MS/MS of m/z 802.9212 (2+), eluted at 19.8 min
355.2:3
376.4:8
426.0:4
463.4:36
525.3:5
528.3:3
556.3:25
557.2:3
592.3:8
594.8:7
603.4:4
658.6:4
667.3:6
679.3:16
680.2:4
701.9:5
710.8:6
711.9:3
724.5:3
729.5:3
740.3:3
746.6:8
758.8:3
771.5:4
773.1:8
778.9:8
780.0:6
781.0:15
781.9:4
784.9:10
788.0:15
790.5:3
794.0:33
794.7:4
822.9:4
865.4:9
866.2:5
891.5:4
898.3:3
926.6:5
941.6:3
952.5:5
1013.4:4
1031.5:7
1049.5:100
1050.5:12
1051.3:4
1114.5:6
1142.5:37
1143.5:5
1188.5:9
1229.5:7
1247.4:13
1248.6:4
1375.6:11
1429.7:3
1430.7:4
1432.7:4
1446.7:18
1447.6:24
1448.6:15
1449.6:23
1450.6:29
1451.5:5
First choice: (ac)-AASQRPSWSESK(tmt) [secure, 99%]
PTMs: acetylation on the N-terminus and a TMT 6/10/11-plex tag on K12 | Formula: C66[13C]4H110N19[15N]O23 | Precursor mass error: +7.5 ppm | Cleavages seen: 10 of 11 | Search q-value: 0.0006
Fragment ions:
- 376.4: y1
- 463.4: y2
- 525.3: y7^2
- 528.3: a5
- 556.3: b5
- 557.2: b5 13C
- 592.3: y3
- 603.4: y8^2
- 667.3: y9^2
- 679.3: y4
- 680.2: y4 13C
- 710.8: y10^2
- 740.3: b7
- 794.0: prec-H2O^2
- 865.4: y5
- 926.6: b8
- 952.5: y6
- 1013.4: b9
- 1031.5: y7-H2O
- 1049.5: y7
- 1050.5: y7 13C
- 1114.5: a10
- 1142.5: b10
- 1143.5: b10 13C
- 1229.5: b11

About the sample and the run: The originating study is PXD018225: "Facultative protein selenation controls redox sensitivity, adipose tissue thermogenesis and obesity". Taxonomy: Mus musculus. Protease: trypsin. Fragment spectra were generated by CID and measured on LTQ Orbitrap Velos. Fragments were measured at unit resolution, so match them within 0.5 m/z.